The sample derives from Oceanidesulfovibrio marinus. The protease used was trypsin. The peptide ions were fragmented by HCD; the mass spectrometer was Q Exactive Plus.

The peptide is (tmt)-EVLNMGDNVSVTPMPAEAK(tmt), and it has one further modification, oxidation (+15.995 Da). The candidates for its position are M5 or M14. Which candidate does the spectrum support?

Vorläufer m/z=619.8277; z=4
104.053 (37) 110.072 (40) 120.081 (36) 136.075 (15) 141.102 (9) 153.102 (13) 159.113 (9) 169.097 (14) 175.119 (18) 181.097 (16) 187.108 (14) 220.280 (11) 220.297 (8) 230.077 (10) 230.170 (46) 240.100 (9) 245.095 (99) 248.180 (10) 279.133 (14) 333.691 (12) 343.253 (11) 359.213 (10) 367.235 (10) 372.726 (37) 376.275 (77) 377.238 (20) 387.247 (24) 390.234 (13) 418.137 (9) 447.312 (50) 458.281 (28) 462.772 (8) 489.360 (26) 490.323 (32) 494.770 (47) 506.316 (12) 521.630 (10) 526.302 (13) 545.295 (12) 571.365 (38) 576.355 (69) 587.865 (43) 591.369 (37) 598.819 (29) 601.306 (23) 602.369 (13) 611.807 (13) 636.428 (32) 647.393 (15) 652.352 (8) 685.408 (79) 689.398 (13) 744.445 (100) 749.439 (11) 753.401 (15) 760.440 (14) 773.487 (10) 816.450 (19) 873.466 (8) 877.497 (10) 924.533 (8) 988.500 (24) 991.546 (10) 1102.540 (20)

Localization to M14 is in line with y7++ at 494.770, b7 at 988.500 and b8 at 1102.540; localization to M5 is not. The modification sits at M14, so the peptide is (tmt)-EVLNMGDNVSVTPM(ox)PAEAK(tmt).

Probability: 0.99
Ion assignments: 376.28 (y1 +K(tmt)), 447.31 (y2 +A), 576.36 (y3 +E), 647.39 (y4 +A), 744.45 (y5 +P), 372.73 (y5++), 494.77 (y7++ +PM(ox)), 545.30 (y8++ +T), 359.21 (b1 +(tmt)-E), 458.28 (b2 +V), 571.37 (b3 +L), 685.41 (b4 +N), 816.45 (b5 +M), 873.47 (b6 +G), 988.50 (b7 +D), 1102.54 (b8 +N), 924.53 (y7-CH4SO), 462.77 (y7-CH4SO++), 141.10 (int. PA-CO), 159.11 (int. VS-CO), 169.10 (int. PA), 187.11 (int. VS), 230.08 (int. DN), 245.10 (int. PM(ox)), 418.14 (int. NMGD), 104.05 (imm(M)), 230.17 (cleaved tag)